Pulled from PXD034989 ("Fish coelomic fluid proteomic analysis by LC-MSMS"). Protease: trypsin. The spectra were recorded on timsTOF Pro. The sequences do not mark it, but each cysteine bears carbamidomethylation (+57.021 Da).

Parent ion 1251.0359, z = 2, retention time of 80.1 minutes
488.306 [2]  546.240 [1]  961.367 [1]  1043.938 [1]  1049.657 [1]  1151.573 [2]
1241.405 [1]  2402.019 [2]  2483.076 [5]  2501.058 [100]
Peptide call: VSETEDGDECLDWNSEFILDK - uncertain, 60%
Observed mass: 2500.057 Da
Ions assigned: y4 488.306, b5 546.240, y9 1151.573, y20 2402.019, p 2501.058